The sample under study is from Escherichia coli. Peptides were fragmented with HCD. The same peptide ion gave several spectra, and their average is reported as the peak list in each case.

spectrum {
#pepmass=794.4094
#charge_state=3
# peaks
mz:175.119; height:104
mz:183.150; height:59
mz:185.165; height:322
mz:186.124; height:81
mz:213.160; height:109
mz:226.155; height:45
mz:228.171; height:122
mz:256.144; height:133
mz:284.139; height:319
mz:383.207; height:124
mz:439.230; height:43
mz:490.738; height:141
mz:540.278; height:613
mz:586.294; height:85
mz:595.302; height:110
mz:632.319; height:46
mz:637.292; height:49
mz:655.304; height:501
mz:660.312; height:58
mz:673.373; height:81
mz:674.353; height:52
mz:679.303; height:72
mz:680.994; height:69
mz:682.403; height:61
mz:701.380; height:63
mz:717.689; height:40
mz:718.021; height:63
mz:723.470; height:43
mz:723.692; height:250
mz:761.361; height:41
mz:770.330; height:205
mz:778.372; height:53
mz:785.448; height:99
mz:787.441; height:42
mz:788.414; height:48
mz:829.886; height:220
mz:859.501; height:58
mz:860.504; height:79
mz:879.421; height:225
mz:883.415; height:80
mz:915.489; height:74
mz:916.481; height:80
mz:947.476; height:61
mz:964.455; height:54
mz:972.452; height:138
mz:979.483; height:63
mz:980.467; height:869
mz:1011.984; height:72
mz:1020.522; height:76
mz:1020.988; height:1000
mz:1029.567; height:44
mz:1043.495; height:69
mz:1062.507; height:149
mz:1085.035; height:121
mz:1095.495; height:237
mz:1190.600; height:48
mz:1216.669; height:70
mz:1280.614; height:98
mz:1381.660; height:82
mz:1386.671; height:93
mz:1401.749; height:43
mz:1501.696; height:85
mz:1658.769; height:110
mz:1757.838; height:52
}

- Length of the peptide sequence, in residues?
  Peptide length = 21 residues.

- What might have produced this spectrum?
  LVKPWVGGYTGKDPLDN[Deamidated]TYTR - 99%

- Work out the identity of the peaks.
  175.119 is y1, 185.165 is a2, 186.124 is int. GK, 213.160 is b2, 226.155 is int. KP, 228.171 is int. VK, 256.144 is int. PW-CO, 284.139 is int. PW, 383.207 is int. PWV, 439.230 is y3, 490.738 is y8++, 540.278 is y4, 637.292 is y5-H2O, 655.304 is y5, 660.312 is int. PWVGGY, 680.994 is y18+++, 701.380 is b13++, 723.692 is y19+++, 770.330 is y6, 788.414 is p-H2O+++, 829.886 is y15++, 879.421 is y16++, 883.415 is y7, 972.452 is y17++, 980.467 is y8, 1011.984 is y18-H2O++, 1020.988 is y18++, 1085.035 is y19++, 1095.495 is y9, 1280.614 is y11, 1381.660 is y12, 1401.749 is b13, 1658.769 is y15, 1757.838 is y16